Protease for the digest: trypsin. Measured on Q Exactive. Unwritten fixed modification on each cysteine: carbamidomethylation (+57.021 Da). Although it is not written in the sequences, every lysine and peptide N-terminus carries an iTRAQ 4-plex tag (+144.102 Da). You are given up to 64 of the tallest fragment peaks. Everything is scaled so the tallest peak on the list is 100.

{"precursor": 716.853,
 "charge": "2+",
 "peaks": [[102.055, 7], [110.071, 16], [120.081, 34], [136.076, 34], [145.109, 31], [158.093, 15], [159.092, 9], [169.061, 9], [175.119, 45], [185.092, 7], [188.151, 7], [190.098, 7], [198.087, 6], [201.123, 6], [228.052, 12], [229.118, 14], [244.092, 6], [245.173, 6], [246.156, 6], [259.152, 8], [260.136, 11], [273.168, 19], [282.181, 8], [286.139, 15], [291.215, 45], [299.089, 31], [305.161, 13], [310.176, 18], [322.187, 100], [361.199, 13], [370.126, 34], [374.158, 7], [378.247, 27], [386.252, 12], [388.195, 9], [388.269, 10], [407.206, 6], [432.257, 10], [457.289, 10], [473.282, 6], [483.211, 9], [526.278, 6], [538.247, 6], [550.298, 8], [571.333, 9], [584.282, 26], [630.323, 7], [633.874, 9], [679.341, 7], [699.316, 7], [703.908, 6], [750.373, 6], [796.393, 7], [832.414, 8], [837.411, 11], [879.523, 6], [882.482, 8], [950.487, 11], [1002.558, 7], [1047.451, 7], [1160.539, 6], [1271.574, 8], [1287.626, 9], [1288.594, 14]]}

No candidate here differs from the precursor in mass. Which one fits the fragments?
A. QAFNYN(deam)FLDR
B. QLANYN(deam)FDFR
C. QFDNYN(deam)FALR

B, peptide QLANYN(deam)FDFR. Compare the matched b and y ions: 4 for A, 10 for B and 3 for C.

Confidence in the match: 0.98
Ions assigned: 120.081 imm. F | 136.076 imm. Y | 145.109 whole tag | 158.093 y(1)-NH3 | 175.119 y(1) | 245.173 a(1) | 273.168 b(1) | 305.161 y(2)-NH3 | 322.187 y(2) | 386.252 b(2) | 457.289 b(3) | 571.333 b(4) | 584.282 y(4) | 699.316 y(5) | 1047.451 y(8) | 1160.539 y(9)